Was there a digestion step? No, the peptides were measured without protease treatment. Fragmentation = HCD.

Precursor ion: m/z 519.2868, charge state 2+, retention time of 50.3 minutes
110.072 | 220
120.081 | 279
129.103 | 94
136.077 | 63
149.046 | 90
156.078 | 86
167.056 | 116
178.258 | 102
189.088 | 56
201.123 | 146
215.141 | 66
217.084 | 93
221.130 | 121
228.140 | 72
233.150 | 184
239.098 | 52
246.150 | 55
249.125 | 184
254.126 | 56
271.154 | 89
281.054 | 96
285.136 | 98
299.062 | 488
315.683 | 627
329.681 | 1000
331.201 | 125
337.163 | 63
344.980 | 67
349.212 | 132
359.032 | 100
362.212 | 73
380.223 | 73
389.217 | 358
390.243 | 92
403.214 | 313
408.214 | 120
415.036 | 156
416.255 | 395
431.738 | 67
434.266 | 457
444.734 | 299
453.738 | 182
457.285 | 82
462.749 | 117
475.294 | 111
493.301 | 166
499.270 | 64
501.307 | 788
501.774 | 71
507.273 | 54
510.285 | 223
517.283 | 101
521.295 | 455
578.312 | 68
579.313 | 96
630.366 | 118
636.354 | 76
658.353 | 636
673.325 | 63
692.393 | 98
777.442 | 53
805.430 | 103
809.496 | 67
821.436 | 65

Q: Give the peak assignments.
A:
ion	m/z
y2	233.150
y3	380.223
y4	517.283
y5	630.366
y5(2+)	315.683
b2	271.154
b3	408.214
b4	521.295
b5	658.353
b5(2+)	329.681
b6	805.430
b6(2+)	403.214
b7(2+)	453.738
y2-H2O	215.141
y3-H2O	362.212
y4-H2O	499.270
b2-NH3	254.126
b7-H2O(2+)	444.734
a4	493.301
parent-H2O(2+)	510.285
internal FT-CO	221.130
internal FT	249.125
internal HF	285.136
imm. H	110.072
imm. F	120.081

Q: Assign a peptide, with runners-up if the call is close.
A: {"NRHLHFTL": 0.99}

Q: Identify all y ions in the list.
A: y2, y3, y4 and y5.

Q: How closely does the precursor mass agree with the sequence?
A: Against the calculated m/z of 519.2856, the error is +2.3 ppm.